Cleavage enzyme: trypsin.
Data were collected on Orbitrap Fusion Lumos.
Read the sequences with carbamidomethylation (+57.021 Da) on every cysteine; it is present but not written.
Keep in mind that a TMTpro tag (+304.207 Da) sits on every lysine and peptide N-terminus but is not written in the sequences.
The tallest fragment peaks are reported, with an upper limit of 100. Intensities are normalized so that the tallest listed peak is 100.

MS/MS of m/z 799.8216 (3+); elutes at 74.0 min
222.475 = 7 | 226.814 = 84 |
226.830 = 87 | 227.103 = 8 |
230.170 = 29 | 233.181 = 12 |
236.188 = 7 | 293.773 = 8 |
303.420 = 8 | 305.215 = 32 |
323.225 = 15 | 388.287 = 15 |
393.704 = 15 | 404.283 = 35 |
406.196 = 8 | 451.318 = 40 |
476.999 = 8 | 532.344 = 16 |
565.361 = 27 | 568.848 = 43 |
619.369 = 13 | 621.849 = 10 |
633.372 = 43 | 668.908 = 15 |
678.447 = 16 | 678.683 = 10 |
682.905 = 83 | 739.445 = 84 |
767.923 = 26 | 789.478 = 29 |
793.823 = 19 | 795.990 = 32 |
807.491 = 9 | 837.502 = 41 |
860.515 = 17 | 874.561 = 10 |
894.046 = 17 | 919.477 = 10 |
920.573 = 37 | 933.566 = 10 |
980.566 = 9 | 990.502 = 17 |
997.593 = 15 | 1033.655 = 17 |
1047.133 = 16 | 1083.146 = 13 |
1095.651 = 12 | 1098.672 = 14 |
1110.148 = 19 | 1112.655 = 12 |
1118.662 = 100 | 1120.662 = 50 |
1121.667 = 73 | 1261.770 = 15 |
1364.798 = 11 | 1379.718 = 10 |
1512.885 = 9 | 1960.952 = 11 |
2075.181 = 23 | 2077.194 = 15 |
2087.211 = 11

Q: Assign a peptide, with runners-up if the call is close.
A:
1) VQGKDEVILT[+27.9949]LNK | 0.90

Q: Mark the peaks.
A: tag ion 305.215; b1 404.283; y1 451.318; b2 532.344; y2 565.361; b5 2+ 568.848; b6 2+ 633.372; y3 678.447; b7 2+ 682.905; b8 2+ 739.445; y4-H2O 789.478; p-H2O 3+ 793.823; b9 2+ 795.990; y4 807.491; b10 2+ 860.515; y5 920.573; y11 2+ 933.566; y12 2+ 997.593; y6 1033.655; y8 1261.770; b7 1364.798